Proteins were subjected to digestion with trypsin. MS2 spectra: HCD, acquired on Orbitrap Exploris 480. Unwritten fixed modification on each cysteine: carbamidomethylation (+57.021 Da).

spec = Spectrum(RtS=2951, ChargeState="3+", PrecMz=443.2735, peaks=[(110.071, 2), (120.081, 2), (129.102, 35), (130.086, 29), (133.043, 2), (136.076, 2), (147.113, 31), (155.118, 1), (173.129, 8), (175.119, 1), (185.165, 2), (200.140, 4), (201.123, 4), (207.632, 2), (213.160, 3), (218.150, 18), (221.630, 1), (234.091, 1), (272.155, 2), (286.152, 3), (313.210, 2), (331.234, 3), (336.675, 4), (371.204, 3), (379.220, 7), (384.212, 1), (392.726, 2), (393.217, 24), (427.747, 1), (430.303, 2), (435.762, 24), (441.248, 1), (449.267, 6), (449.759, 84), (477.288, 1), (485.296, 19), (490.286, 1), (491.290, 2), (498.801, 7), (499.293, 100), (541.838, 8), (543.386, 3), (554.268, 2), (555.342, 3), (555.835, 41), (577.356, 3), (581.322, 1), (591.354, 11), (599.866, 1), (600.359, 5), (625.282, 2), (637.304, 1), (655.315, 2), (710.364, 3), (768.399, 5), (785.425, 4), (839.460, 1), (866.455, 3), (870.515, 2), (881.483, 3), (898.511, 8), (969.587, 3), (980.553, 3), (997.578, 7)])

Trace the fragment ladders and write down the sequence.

Precursor at m/z 443.2735 and 3+, hence neutral mass 1326.799 Da.

y ladder, starting at 19.018 for water plus a proton, read from the C-terminus:
y1 147.113: +128.095 = K
y2 218.150: +71.037 = A
y3 331.234: +113.084 = L/I
y4 430.303: +99.069 = V
y5 543.386: +113.083 = L/I
From the final y ion to the full peptide (MH+): 784.42 = an unresolved gap

b fragments, read from the N-terminus, starting with one proton (1.007):
b2 313.210: +312.203 = possibly R + R
b 785.425: +472.215 = an unresolved gap
b 898.511: +113.086 = L/I
b 997.578: +99.067 = V
Remainder from the last b ion to MH+ minus water: 312.22 = possibly R + R

Reading, N- to C-terminus: {312.203}{472.215}LVLAK (unresolved stretches are given as masses). I and L are not distinguished.

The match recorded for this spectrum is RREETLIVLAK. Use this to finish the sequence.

- RR: calculated 312.202, observed 312.203
- EETL: calculated 472.217, observed 472.215
The peptide's calculated mass is 1326.798 Da.

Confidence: 0.99
Interpreted peaks:
ion	m/z
b(8)++	499.293
b(7)++	449.759
b(9)++	555.835
y(1)-H2O+	129.102
y(1)+	147.113
y(1)-NH3+	130.086
b(6)++	393.217
y(2)+	218.150
b(10)++	591.354
b(7)+	898.511
b(8)+	997.578
b(6)-NH3+	768.399
y(2)-H2O+	200.140
b(6)+	785.425
b(5)++	336.675
y(2)-NH3+	201.123
b(4)++	286.152
y(3)+	331.234
b(7)-NH3+	881.483
b(8)-NH3+	980.553
internal IV	213.160
y(10)-H2O++	577.356
a(8)+	969.587
y(5)+	543.386
b(5)-NH3+	655.315
y(4)+	430.303
internal IV-CO	185.165
a(7)+	870.515
b(4)-NH3+	554.268
b(2)+	313.210
b(7)-NH3++	441.248
b(8)-H2O++	490.286
b(3)++	221.630
b(6)-H2O++	384.212